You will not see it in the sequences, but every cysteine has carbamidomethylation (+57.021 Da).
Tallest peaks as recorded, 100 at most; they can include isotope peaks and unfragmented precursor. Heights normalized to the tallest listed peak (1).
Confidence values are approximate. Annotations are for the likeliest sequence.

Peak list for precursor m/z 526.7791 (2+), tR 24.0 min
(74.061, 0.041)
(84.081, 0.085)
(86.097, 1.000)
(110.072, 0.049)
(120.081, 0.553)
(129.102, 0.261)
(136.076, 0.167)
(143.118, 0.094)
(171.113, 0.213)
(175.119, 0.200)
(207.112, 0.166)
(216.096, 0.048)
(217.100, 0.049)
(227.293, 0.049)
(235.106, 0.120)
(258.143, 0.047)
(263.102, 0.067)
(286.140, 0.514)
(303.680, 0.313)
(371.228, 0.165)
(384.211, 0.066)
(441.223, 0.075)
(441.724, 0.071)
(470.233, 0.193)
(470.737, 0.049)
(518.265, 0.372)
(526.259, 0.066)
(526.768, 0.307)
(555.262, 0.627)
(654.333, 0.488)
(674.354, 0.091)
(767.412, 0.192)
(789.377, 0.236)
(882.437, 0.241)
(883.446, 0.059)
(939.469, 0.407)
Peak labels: y1 +R 175.119, y3 +HE 441.223, y4 +N 555.262, y5 +V 654.333, y6 +L 767.412, y6 2+ 384.211, y7 +D 882.437, y8 +G 939.469, y8 2+ 470.233, b2 +LG 171.113, b3 +D 286.140, a2 143.118, a3 258.143, p-NH3 2+ 518.265, immonium L/I 86.097, immonium H 110.072, y8 2+ iso1 470.737, y7 iso1 883.446
Candidate peptides:
1. LGDLVNHER [0.99]
PTMs: none; Elemental formula: C44H73N15O15; Theoretical neutral mass: 1051.5411 Da; Error: +2.5 ppm; Matched intensity: 63%; Cleavages seen: 7 of 8; Order not shown by the fragments: H7-E8

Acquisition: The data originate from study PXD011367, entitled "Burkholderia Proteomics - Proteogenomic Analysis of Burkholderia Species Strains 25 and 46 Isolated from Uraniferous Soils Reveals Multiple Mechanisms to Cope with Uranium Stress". Sample source (organism): Burkholderia sp. H5.7(2011). Cell pellets lysed in SDS buffer with freeze-thaw and bead beating; SDS-PAGE lanes cut into four sections, in-gel trypsin digestion; nanoLC C18 60 min gradient, Q Exactive HF data-dependent MS/MS; three technical replicates. Recorded for this sample: strain: SRS-46; genome: SAMN08567954; material: cells; treatment: untreated (no uranium); dose: 0 µM uranium; time: 1 day; medium: 4 M medium with 0.04% yeast extract. The proteins underwent trypsin digestion.